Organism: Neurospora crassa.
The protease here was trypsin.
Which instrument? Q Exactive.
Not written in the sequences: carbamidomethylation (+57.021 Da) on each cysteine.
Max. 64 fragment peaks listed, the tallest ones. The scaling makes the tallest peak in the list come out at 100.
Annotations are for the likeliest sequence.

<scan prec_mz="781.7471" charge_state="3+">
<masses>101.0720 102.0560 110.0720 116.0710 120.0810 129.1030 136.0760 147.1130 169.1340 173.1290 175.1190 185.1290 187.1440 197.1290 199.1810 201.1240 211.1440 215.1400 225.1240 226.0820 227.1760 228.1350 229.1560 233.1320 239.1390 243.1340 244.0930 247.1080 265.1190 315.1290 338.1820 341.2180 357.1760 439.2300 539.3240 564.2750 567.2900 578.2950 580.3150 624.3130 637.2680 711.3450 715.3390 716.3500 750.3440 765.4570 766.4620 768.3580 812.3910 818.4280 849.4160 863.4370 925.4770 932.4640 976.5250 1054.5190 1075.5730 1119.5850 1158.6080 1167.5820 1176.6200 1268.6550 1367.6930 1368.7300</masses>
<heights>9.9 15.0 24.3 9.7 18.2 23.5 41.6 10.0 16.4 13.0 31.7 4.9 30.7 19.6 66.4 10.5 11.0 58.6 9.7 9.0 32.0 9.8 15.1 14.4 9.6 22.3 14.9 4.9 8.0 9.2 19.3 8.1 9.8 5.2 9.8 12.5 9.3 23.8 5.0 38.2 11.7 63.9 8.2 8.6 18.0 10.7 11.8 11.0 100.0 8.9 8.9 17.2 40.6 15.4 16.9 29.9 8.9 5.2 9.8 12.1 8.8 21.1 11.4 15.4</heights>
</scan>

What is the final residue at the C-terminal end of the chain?
Residue: arginine (R).

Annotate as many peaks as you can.
101.0720 is Q immonium; 102.0560 is E immonium; 110.0720 is H immonium; 136.0760 is Y immonium; 173.1290 is internal VT-CO; 175.1190 is y1; 187.1440 is internal TL-CO; 197.1290 is internal TL-H2O; 199.1810 is a2; 201.1240 is internal VT; 215.1400 is internal TL; 225.1240 is internal LE-H2O; 226.0820 is internal NE-H2O; 227.1760 is b2; 228.1350 is internal LN; 243.1340 is internal LE; 244.0930 is internal NE; 247.1080 is internal TY-H2O; 265.1190 is internal TY; 315.1290 is internal NEA; 338.1820 is y2; 341.2180 is b3; 357.1760 is internal LNE; 439.2300 is y3; 567.2900 is y4; 580.3150 is b11-NH3²⁺; 624.3130 is y5; 711.3450 is y6; 812.3910 is y7; 863.4370 is b8; 925.4770 is y8; 976.5250 is b9; 1054.5190 is y9; 1268.6550 is y11

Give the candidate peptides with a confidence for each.
LLNEAQGHIVTLEITSGQTYR
Est. probability: 99%

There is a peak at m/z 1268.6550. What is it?
m/z 1268.6550 is identified as y11, representing the last 11 residues (TLEITSGQTYR), charge 1+.

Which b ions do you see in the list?
b2, b3, b8 and b9.